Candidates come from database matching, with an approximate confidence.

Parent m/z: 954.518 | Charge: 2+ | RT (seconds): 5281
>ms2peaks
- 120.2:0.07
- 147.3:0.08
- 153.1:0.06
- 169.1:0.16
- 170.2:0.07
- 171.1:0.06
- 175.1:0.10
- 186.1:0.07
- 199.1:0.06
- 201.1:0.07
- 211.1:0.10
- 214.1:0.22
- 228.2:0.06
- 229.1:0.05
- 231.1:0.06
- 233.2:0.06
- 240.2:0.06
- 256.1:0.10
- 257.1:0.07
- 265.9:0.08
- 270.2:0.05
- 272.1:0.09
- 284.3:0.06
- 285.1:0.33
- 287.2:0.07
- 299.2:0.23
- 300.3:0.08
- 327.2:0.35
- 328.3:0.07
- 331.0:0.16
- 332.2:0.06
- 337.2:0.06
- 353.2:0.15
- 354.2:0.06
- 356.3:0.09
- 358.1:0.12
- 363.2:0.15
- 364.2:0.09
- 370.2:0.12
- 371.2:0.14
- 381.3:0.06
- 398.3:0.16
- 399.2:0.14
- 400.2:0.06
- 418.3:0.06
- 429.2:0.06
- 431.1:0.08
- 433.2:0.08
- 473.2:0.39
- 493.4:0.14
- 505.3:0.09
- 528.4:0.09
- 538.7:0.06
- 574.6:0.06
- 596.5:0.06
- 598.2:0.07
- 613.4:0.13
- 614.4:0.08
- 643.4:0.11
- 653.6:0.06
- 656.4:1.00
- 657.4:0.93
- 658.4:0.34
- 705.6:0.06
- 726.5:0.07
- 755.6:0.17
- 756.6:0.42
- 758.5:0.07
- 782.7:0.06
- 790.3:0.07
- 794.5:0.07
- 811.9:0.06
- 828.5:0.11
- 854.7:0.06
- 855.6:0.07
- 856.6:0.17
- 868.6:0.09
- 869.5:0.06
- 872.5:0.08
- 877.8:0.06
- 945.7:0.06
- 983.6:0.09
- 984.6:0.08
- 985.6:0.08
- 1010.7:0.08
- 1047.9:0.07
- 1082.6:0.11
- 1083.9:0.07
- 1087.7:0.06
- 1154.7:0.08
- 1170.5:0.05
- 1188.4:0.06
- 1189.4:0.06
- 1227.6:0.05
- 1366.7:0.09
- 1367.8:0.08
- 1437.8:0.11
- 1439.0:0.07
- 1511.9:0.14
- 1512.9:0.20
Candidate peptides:
1) AAALAPMEGLDLVPPVTSR (near certain)
Calculated mass: 1907.0186 Da | Matched intensity: 23% | Protein: Carbamoyl phosphate synthase small chain (carA, A0AAX3WGI1) | Organism: Methylorubrum extorquens
Peak annotations:
m/z 656.4: y6
m/z 327.2: b4
m/z 299.2: a4
m/z 214.1: b3
m/z 398.3: b5
m/z 363.2: y3
m/z 175.1: y1
m/z 868.6: y8
m/z 983.6: y9
m/z 794.5: b9-H2O
m/z 186.1: a3
m/z 381.3: b5-NH3
m/z 945.7: precursor-H2O++
m/z 869.5: y8 13C

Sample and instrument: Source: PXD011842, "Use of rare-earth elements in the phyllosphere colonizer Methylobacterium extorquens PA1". The sample material stems from Methylorubrum extorquens PA1. The sample: strain: PA1; material: bacterial cells. Protease: trypsin. The instrument was Orbitrap Fusion, and the fragmentation method was HCD. The fragment scans are low resolution (about ±0.5 m/z).